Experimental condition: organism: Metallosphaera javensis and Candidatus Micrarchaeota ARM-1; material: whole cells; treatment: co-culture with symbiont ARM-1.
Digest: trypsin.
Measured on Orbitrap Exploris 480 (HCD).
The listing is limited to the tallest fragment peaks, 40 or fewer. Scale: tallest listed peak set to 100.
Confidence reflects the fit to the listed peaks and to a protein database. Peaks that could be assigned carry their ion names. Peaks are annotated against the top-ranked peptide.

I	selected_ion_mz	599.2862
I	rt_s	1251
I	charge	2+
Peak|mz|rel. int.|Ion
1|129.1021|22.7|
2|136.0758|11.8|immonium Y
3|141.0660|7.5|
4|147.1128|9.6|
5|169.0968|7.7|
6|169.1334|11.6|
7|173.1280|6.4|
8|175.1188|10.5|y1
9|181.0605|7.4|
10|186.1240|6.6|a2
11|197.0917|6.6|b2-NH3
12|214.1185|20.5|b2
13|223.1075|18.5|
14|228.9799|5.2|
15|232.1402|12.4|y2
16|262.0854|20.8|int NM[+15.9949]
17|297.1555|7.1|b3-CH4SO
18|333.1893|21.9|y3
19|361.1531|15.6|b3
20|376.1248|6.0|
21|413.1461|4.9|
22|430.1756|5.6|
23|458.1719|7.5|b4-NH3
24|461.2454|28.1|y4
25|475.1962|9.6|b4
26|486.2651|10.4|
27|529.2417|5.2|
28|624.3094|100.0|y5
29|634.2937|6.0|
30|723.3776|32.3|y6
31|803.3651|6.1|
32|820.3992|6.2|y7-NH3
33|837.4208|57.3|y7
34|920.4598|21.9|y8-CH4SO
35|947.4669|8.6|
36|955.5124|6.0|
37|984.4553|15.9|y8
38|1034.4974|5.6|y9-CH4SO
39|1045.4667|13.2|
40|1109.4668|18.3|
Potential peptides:
* VNM[+15.9949]NVYQTGR: 99%
Matched intensity: 69%
Cleavages seen: 8 of 9
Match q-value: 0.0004